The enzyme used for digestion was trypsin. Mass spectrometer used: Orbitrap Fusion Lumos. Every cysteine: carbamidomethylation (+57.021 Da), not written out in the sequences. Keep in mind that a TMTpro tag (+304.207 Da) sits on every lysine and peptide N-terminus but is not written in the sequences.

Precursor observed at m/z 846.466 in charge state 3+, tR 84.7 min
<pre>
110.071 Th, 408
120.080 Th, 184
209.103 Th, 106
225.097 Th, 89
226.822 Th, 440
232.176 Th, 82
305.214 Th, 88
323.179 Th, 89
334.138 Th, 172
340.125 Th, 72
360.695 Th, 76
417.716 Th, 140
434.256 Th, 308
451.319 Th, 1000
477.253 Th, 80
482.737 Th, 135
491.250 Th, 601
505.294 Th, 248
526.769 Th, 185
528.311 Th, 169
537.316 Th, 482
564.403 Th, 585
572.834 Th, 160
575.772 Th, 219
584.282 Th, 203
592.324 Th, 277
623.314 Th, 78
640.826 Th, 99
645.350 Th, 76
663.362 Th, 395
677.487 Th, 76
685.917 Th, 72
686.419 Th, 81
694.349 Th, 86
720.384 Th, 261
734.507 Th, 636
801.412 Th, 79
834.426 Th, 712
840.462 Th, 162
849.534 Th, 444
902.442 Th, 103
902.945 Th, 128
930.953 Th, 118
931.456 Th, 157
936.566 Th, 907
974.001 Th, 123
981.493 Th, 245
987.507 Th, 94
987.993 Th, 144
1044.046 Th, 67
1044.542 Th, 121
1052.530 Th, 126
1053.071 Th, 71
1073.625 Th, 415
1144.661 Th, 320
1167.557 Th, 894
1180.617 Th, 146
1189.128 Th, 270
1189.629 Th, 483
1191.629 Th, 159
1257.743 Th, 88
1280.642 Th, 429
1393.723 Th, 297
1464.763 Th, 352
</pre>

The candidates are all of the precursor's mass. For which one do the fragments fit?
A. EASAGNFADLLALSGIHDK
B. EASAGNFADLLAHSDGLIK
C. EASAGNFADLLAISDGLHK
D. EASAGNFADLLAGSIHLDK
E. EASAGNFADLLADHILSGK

Candidate B, EASAGNFADLLAHSDGLIK. Tally of matched b and y ions: 20 for A, 28 for B, 20 for C, 20 for D and 20 for E.

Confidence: confident, 99%
Interpreted peaks: 451.32 (y1 +K); 564.40 (y2 +I); 677.49 (y3 +L); 734.51 (y4 +G); 849.53 (y5 +D); 936.57 (y6 +S); 1073.63 (y7 +H); 537.32 (y7++); 1144.66 (y8 +A); 572.83 (y8++); 1257.74 (y9 +L); 685.92 (y10++ +L); 434.26 (b1 +E); 505.29 (b2 +A); 592.32 (b3 +S); 663.36 (b4 +A); 720.38 (b5 +G); 834.43 (b6 +N); 981.49 (b7 +F); 1052.53 (b8 +A); 1167.56 (b9 +D); 1280.64 (b10 +L); 1393.72 (b11 +L); 1464.76 (b12 +A); 801.41 (b13++ +H); 902.44 (b15++ +SD); 930.95 (b16++ +G); 1044.05 (b18++ +LI); 528.31 (y7-H2O++); 645.35 (b4-H2O); 840.46 (precursor-H2O+++); 209.10 (internal AH); 225.10 (internal HS); 334.14 (internal FAD); 340.13 (internal HSD); 110.07 (H immonium); 120.08 (F immonium); 305.21 (intact tag); 686.42 (y10++ iso1); 902.95 (b15++ iso1); 931.46 (b16++ iso1); 1044.54 (b18++ iso1)